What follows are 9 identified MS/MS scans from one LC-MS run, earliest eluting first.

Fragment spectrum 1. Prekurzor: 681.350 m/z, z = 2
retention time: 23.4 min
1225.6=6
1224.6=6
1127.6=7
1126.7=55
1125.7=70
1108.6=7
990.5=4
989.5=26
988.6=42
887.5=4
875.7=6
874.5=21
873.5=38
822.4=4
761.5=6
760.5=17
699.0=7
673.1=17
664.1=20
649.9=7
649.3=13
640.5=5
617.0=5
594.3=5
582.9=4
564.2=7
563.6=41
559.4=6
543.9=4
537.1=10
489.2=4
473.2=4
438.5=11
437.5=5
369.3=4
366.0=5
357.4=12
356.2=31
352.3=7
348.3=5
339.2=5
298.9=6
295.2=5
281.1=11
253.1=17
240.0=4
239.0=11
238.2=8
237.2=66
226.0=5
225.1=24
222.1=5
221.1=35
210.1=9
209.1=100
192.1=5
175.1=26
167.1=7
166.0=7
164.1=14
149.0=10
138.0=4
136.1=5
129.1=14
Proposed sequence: HVHDLSNAAIER
ID confidence: confident, 99%
Runners-up: nothing close
Annotated peaks:
1225.6=6 (none)
1224.6=6 (y11)
1127.6=7 (none)
1126.7=55 (y10 M+1)
1125.7=70 (y10)
1108.6=7 (y10-NH3)
990.5=4 (none)
989.5=26 (y9 M+1)
988.6=42 (y9)
887.5=4 (none)
875.7=6 (none)
874.5=21 (b8)
873.5=38 (y8)
822.4=4 (none)
761.5=6 (y7 M+1)
760.5=17 (y7)
699.0=7 (none)
673.1=17 (none)
664.1=20 (none)
649.9=7 (none)
649.3=13 (none)
640.5=5 (none)
617.0=5 (none)
594.3=5 (none)
582.9=4 (none)
564.2=7 (none)
563.6=41 (y10++)
559.4=6 (y5)
543.9=4 (none)
537.1=10 (none)
489.2=4 (b4)
473.2=4 (none)
438.5=11 (none)
437.5=5 (none)
369.3=4 (none)
366.0=5 (none)
357.4=12 (none)
356.2=31 (b3-H2O)
352.3=7 (none)
348.3=5 (none)
339.2=5 (none)
298.9=6 (none)
295.2=5 (none)
281.1=11 (none)
253.1=17 (none)
240.0=4 (none)
239.0=11 (none)
238.2=8 (none)
237.2=66 (b2)
226.0=5 (none)
225.1=24 (none)
222.1=5 (none)
221.1=35 (none)
210.1=9 (none)
209.1=100 (a2)
192.1=5 (none)
175.1=26 (y1)
167.1=7 (none)
166.0=7 (none)
164.1=14 (none)
149.0=10 (none)
138.0=4 (none)
136.1=5 (none)
129.1=14 (none)

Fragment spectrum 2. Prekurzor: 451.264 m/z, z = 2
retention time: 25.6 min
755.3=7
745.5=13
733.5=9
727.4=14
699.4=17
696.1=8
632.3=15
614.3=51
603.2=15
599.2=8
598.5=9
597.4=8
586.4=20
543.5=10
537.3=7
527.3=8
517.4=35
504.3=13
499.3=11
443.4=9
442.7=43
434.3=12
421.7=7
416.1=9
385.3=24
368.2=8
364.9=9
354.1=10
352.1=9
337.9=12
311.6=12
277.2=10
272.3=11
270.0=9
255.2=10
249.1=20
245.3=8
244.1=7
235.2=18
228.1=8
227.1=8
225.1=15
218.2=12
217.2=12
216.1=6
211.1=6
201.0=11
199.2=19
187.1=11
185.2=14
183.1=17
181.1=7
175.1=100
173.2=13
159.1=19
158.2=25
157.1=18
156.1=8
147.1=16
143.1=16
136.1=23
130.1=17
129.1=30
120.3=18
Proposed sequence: RLDASALR
ID confidence: confident, 99%
Runners-up: nothing close
Annotated peaks:
755.3=7 (none)
745.5=13 (y7)
733.5=9 (none)
727.4=14 (b7)
699.4=17 (none)
696.1=8 (none)
632.3=15 (y6)
614.3=51 (b6)
603.2=15 (none)
599.2=8 (none)
598.5=9 (none)
597.4=8 (none)
586.4=20 (none)
543.5=10 (none)
537.3=7 (none)
527.3=8 (none)
517.4=35 (y5)
504.3=13 (none)
499.3=11 (y5-H2O)
443.4=9 (none)
442.7=43 (none)
434.3=12 (none)
421.7=7 (none)
416.1=9 (none)
385.3=24 (b3)
368.2=8 (b3-NH3)
364.9=9 (none)
354.1=10 (none)
352.1=9 (none)
337.9=12 (none)
311.6=12 (none)
277.2=10 (none)
272.3=11 (none)
270.0=9 (none)
255.2=10 (none)
249.1=20 (none)
245.3=8 (none)
244.1=7 (none)
235.2=18 (none)
228.1=8 (none)
227.1=8 (none)
225.1=15 (none)
218.2=12 (none)
217.2=12 (none)
216.1=6 (none)
211.1=6 (none)
201.0=11 (none)
199.2=19 (none)
187.1=11 (none)
185.2=14 (none)
183.1=17 (none)
181.1=7 (none)
175.1=100 (y1)
173.2=13 (none)
159.1=19 (none)
158.2=25 (none)
157.1=18 (y1-H2O)
156.1=8 (none)
147.1=16 (none)
143.1=16 (none)
136.1=23 (none)
130.1=17 (none)
129.1=30 (a1)
120.3=18 (none)

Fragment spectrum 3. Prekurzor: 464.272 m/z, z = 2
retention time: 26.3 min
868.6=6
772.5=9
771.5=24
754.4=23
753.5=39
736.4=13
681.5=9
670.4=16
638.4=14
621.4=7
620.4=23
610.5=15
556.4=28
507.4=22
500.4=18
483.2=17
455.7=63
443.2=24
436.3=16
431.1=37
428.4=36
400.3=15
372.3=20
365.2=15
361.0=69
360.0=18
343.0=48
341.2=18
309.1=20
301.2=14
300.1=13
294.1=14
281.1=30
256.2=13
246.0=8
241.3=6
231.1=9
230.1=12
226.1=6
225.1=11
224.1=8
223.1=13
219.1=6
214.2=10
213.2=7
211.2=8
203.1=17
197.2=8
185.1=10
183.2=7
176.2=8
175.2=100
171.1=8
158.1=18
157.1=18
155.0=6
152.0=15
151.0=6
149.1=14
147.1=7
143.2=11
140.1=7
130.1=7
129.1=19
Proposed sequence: RTGLPLDR
ID confidence: confident, 99%
Runners-up: nothing close
Annotated peaks:
868.6=6 (none)
772.5=9 (y7 M+1)
771.5=24 (y7)
754.4=23 (none)
753.5=39 (b7)
736.4=13 (none)
681.5=9 (none)
670.4=16 (y6)
638.4=14 (b6)
621.4=7 (none)
620.4=23 (b6-H2O)
610.5=15 (a6)
556.4=28 (none)
507.4=22 (b5-H2O)
500.4=18 (y4)
483.2=17 (none)
455.7=63 (parent-H2O++)
443.2=24 (none)
436.3=16 (none)
431.1=37 (none)
428.4=36 (b4)
400.3=15 (a4)
372.3=20 (none)
365.2=15 (none)
361.0=69 (none)
360.0=18 (none)
343.0=48 (none)
341.2=18 (none)
309.1=20 (none)
301.2=14 (none)
300.1=13 (none)
294.1=14 (none)
281.1=30 (none)
256.2=13 (none)
246.0=8 (none)
241.3=6 (b2-NH3)
231.1=9 (none)
230.1=12 (none)
226.1=6 (none)
225.1=11 (none)
224.1=8 (none)
223.1=13 (none)
219.1=6 (none)
214.2=10 (none)
213.2=7 (none)
211.2=8 (none)
203.1=17 (none)
197.2=8 (none)
185.1=10 (none)
183.2=7 (none)
176.2=8 (none)
175.2=100 (y1)
171.1=8 (none)
158.1=18 (none)
157.1=18 (y1-H2O)
155.0=6 (none)
152.0=15 (none)
151.0=6 (none)
149.1=14 (none)
147.1=7 (none)
143.2=11 (none)
140.1=7 (none)
130.1=7 (none)
129.1=19 (a1)

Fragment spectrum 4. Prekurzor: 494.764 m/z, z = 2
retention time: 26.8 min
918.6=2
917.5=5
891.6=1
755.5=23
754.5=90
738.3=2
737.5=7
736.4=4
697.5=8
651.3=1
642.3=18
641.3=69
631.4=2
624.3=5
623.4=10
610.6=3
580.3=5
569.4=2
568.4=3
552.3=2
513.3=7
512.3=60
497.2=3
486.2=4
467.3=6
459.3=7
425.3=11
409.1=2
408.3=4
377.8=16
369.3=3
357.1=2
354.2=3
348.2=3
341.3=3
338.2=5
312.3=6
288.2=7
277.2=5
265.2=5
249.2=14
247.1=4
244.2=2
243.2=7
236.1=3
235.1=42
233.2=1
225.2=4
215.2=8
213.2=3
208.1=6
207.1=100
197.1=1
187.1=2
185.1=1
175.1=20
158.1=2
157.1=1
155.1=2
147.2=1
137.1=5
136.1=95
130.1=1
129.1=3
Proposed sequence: AYLESHLR
ID confidence: confident, 99%
Runners-up: nothing close
Annotated peaks:
918.6=2 (y7 M+1)
917.5=5 (y7)
891.6=1 (none)
755.5=23 (y6 M+1)
754.5=90 (y6)
738.3=2 (y6-NH3 M+1)
737.5=7 (y6-NH3)
736.4=4 (y6-H2O)
697.5=8 (none)
651.3=1 (none)
642.3=18 (y5 M+1)
641.3=69 (y5)
631.4=2 (none)
624.3=5 (none)
623.4=10 (y5-H2O)
610.6=3 (none)
580.3=5 (none)
569.4=2 (none)
568.4=3 (none)
552.3=2 (none)
513.3=7 (y4 M+1)
512.3=60 (y4)
497.2=3 (none)
486.2=4 (none)
467.3=6 (none)
459.3=7 (none)
425.3=11 (y3)
409.1=2 (none)
408.3=4 (y3-NH3)
377.8=16 (y6++)
369.3=3 (none)
357.1=2 (none)
354.2=3 (none)
348.2=3 (b3)
341.3=3 (none)
338.2=5 (none)
312.3=6 (none)
288.2=7 (y2)
277.2=5 (none)
265.2=5 (none)
249.2=14 (none)
247.1=4 (none)
244.2=2 (none)
243.2=7 (none)
236.1=3 (none)
235.1=42 (b2)
233.2=1 (none)
225.2=4 (none)
215.2=8 (none)
213.2=3 (none)
208.1=6 (none)
207.1=100 (a2)
197.1=1 (none)
187.1=2 (none)
185.1=1 (none)
175.1=20 (y1)
158.1=2 (none)
157.1=1 (none)
155.1=2 (none)
147.2=1 (none)
137.1=5 (none)
136.1=95 (Y immonium)
130.1=1 (none)
129.1=3 (none)

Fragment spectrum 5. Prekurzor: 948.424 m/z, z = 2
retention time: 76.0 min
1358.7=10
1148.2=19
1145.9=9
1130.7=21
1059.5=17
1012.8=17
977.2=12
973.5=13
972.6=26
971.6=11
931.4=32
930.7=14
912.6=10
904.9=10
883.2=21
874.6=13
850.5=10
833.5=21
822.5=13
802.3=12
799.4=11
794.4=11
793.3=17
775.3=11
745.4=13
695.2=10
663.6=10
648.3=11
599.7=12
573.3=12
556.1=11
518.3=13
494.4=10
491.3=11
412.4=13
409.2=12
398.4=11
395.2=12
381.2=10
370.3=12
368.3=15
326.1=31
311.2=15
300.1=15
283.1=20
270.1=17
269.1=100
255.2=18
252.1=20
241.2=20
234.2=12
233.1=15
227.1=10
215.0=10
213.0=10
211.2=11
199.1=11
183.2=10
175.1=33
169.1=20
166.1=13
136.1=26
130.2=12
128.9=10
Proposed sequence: MHGPDEVAFTC(+57.02)ELFSR
ID confidence: confident, 99%
Runners-up: nothing close
Annotated peaks:
1358.7=10 (y11)
1148.2=19 (none)
1145.9=9 (none)
1130.7=21 (y9)
1059.5=17 (y8)
1012.8=17 (none)
977.2=12 (none)
973.5=13 (none)
972.6=26 (none)
971.6=11 (none)
931.4=32 (none)
930.7=14 (none)
912.6=10 (y7)
904.9=10 (none)
883.2=21 (y15++)
874.6=13 (none)
850.5=10 (none)
833.5=21 (none)
822.5=13 (none)
802.3=12 (none)
799.4=11 (none)
794.4=11 (none)
793.3=17 (none)
775.3=11 (none)
745.4=13 (none)
695.2=10 (none)
663.6=10 (none)
648.3=11 (none)
599.7=12 (none)
573.3=12 (none)
556.1=11 (none)
518.3=13 (none)
494.4=10 (none)
491.3=11 (none)
412.4=13 (none)
409.2=12 (y3)
398.4=11 (none)
395.2=12 (a4)
381.2=10 (none)
370.3=12 (none)
368.3=15 (none)
326.1=31 (b3)
311.2=15 (none)
300.1=15 (none)
283.1=20 (none)
270.1=17 (none)
269.1=100 (b2)
255.2=18 (none)
252.1=20 (none)
241.2=20 (a2)
234.2=12 (none)
233.1=15 (none)
227.1=10 (none)
215.0=10 (none)
213.0=10 (none)
211.2=11 (none)
199.1=11 (none)
183.2=10 (none)
175.1=33 (y1)
169.1=20 (none)
166.1=13 (none)
136.1=26 (none)
130.2=12 (none)
128.9=10 (none)

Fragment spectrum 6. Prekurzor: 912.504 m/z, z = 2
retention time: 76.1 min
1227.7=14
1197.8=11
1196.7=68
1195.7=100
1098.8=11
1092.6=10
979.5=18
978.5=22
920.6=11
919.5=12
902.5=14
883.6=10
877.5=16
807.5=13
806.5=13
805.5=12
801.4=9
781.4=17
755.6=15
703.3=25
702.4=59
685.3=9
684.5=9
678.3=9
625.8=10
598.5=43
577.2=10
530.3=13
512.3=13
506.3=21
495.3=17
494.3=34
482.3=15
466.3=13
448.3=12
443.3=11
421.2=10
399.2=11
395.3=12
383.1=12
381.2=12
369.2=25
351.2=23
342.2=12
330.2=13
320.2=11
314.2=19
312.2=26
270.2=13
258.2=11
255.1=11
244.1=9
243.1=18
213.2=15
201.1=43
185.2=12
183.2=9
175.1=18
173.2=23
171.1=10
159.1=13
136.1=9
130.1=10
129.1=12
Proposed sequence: TVLESVPPVTVPSEIEK
ID confidence: confident, 99%
Runners-up: nothing close
Annotated peaks:
1227.7=14 (none)
1197.8=11 (none)
1196.7=68 (y11 M+1)
1195.7=100 (y11)
1098.8=11 (none)
1092.6=10 (none)
979.5=18 (none)
978.5=22 (none)
920.6=11 (none)
919.5=12 (none)
902.5=14 (y8)
883.6=10 (none)
877.5=16 (none)
807.5=13 (none)
806.5=13 (none)
805.5=12 (b8-H2O)
801.4=9 (y7)
781.4=17 (none)
755.6=15 (none)
703.3=25 (y6 M+1)
702.4=59 (y6)
685.3=9 (none)
684.5=9 (none)
678.3=9 (none)
625.8=10 (none)
598.5=43 (y11++)
577.2=10 (none)
530.3=13 (b5)
512.3=13 (b5-H2O)
506.3=21 (none)
495.3=17 (none)
494.3=34 (none)
482.3=15 (none)
466.3=13 (none)
448.3=12 (none)
443.3=11 (b4)
421.2=10 (none)
399.2=11 (none)
395.3=12 (none)
383.1=12 (none)
381.2=12 (none)
369.2=25 (none)
351.2=23 (none)
342.2=12 (none)
330.2=13 (none)
320.2=11 (none)
314.2=19 (b3)
312.2=26 (none)
270.2=13 (none)
258.2=11 (y2-H2O)
255.1=11 (none)
244.1=9 (none)
243.1=18 (none)
213.2=15 (none)
201.1=43 (b2)
185.2=12 (none)
183.2=9 (b2-H2O)
175.1=18 (none)
173.2=23 (a2)
171.1=10 (none)
159.1=13 (none)
136.1=9 (none)
130.1=10 (none)
129.1=12 (y1-H2O)

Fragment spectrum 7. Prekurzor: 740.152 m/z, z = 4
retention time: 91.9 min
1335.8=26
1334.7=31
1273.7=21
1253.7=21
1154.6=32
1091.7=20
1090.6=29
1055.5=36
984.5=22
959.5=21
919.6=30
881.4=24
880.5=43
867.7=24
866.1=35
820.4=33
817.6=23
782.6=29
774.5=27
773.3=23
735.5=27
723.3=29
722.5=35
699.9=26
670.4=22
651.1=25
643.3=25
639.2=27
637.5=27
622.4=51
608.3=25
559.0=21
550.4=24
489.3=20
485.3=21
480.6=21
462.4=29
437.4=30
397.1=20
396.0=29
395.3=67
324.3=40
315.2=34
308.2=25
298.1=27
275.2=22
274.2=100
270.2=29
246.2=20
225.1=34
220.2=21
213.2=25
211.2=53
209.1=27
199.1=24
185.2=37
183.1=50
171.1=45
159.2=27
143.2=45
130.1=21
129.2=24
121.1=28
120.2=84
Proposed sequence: LPLLILHSPTDNTVGIENASHIFQTAR
ID confidence: fairly confident, 90%
Runners-up: nothing close
Annotated peaks:
1335.8=26 (none)
1334.7=31 (none)
1273.7=21 (y11)
1253.7=21 (none)
1154.6=32 (none)
1091.7=20 (none)
1090.6=29 (none)
1055.5=36 (none)
984.5=22 (b9)
959.5=21 (y8)
919.6=30 (none)
881.4=24 (none)
880.5=43 (none)
867.7=24 (none)
866.1=35 (none)
820.4=33 (none)
817.6=23 (none)
782.6=29 (b7-H2O)
774.5=27 (none)
773.3=23 (none)
735.5=27 (y6)
723.3=29 (none)
722.5=35 (y13++)
699.9=26 (none)
670.4=22 (none)
651.1=25 (none)
643.3=25 (none)
639.2=27 (none)
637.5=27 (y11++)
622.4=51 (y5)
608.3=25 (none)
559.0=21 (none)
550.4=24 (b5)
489.3=20 (none)
485.3=21 (none)
480.6=21 (y8++)
462.4=29 (none)
437.4=30 (b4)
397.1=20 (none)
396.0=29 (none)
395.3=67 (none)
324.3=40 (b3)
315.2=34 (none)
308.2=25 (none)
298.1=27 (none)
275.2=22 (none)
274.2=100 (none)
270.2=29 (none)
246.2=20 (y2)
225.1=34 (none)
220.2=21 (none)
213.2=25 (none)
211.2=53 (b2)
209.1=27 (none)
199.1=24 (none)
185.2=37 (none)
183.1=50 (a2)
171.1=45 (none)
159.2=27 (none)
143.2=45 (none)
130.1=21 (none)
129.2=24 (none)
121.1=28 (none)
120.2=84 (F immonium)

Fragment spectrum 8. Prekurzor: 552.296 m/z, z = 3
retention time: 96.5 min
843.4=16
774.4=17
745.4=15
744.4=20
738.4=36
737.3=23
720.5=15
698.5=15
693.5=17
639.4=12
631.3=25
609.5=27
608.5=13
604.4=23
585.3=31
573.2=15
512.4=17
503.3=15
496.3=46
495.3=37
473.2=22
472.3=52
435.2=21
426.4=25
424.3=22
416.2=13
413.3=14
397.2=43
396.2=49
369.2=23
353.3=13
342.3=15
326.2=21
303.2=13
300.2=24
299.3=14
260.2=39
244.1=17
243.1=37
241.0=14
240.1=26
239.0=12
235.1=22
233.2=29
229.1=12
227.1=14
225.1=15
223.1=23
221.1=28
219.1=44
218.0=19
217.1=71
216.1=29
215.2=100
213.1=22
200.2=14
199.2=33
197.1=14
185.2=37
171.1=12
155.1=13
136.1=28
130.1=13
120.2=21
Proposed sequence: FVPYYESAILPDLK
ID confidence: fairly confident, 90%
Runners-up: nothing close
Annotated peaks:
843.4=16 (none)
774.4=17 (none)
745.4=15 (none)
744.4=20 (none)
738.4=36 (none)
737.3=23 (none)
720.5=15 (none)
698.5=15 (y6 or b12++)
693.5=17 (none)
639.4=12 (none)
631.3=25 (none)
609.5=27 (none)
608.5=13 (none)
604.4=23 (none)
585.3=31 (y5)
573.2=15 (none)
512.4=17 (none)
503.3=15 (none)
496.3=46 (none)
495.3=37 (none)
473.2=22 (y4 M+1)
472.3=52 (y4)
435.2=21 (none)
426.4=25 (none)
424.3=22 (none)
416.2=13 (none)
413.3=14 (none)
397.2=43 (none)
396.2=49 (none)
369.2=23 (none)
353.3=13 (none)
342.3=15 (none)
326.2=21 (b3-H2O)
303.2=13 (none)
300.2=24 (none)
299.3=14 (none)
260.2=39 (y2)
244.1=17 (none)
243.1=37 (none)
241.0=14 (none)
240.1=26 (none)
239.0=12 (none)
235.1=22 (none)
233.2=29 (none)
229.1=12 (b2-H2O)
227.1=14 (none)
225.1=15 (none)
223.1=23 (none)
221.1=28 (none)
219.1=44 (a2)
218.0=19 (none)
217.1=71 (none)
216.1=29 (none)
215.2=100 (none)
213.1=22 (none)
200.2=14 (none)
199.2=33 (none)
197.1=14 (none)
185.2=37 (none)
171.1=12 (none)
155.1=13 (none)
136.1=28 (Y immonium)
130.1=13 (y1-NH3)
120.2=21 (none)

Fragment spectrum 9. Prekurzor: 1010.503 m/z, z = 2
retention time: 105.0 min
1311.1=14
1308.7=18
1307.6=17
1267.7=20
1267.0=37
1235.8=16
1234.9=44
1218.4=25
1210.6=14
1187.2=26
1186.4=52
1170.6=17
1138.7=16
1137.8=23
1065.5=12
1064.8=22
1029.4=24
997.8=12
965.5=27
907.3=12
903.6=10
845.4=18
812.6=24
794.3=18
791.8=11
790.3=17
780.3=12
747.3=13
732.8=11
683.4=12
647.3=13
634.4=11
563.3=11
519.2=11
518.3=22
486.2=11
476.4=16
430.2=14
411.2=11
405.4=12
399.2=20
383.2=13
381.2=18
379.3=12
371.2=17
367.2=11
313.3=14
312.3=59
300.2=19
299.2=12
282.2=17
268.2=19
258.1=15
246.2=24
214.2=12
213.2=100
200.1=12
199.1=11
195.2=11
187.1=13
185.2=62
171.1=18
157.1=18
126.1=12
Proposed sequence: VAQADDISGVVAFLASDDAR
ID confidence: fairly confident, 90%
Runners-up: nothing close
Annotated peaks:
1311.1=14 (none)
1308.7=18 (none)
1307.6=17 (y13)
1267.7=20 (none)
1267.0=37 (none)
1235.8=16 (none)
1234.9=44 (none)
1218.4=25 (none)
1210.6=14 (none)
1187.2=26 (none)
1186.4=52 (none)
1170.6=17 (none)
1138.7=16 (none)
1137.8=23 (none)
1065.5=12 (none)
1064.8=22 (y10)
1029.4=24 (none)
997.8=12 (none)
965.5=27 (y9)
907.3=12 (none)
903.6=10 (none)
845.4=18 (none)
812.6=24 (none)
794.3=18 (none)
791.8=11 (none)
790.3=17 (none)
780.3=12 (none)
747.3=13 (y7)
732.8=11 (none)
683.4=12 (none)
647.3=13 (none)
634.4=11 (y6)
563.3=11 (y5)
519.2=11 (none)
518.3=22 (none)
486.2=11 (none)
476.4=16 (y4)
430.2=14 (none)
411.2=11 (none)
405.4=12 (none)
399.2=20 (none)
383.2=13 (none)
381.2=18 (none)
379.3=12 (none)
371.2=17 (none)
367.2=11 (none)
313.3=14 (none)
312.3=59 (none)
300.2=19 (none)
299.2=12 (b3)
282.2=17 (b3-NH3)
268.2=19 (none)
258.1=15 (none)
246.2=24 (y2)
214.2=12 (none)
213.2=100 (none)
200.1=12 (none)
199.1=11 (none)
195.2=11 (none)
187.1=13 (none)
185.2=62 (none)
171.1=18 (b2)
157.1=18 (y1-H2O)
126.1=12 (none)

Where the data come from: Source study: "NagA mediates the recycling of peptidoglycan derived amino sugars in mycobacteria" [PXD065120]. Sample origin: Mycolicibacterium smegmatis. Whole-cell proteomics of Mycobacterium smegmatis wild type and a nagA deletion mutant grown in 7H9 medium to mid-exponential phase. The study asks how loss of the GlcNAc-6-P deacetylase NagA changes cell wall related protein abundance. Recorded for this sample: material: whole cells; medium: Middlebrook 7H9; time: mid-exponential phase (OD600 0.8); genotype: wild type. Peptides were produced with trypsin as the protease. The instrument in this experiment was Orbitrap Fusion. MS2 resolution: low (0.5 m/z tolerance).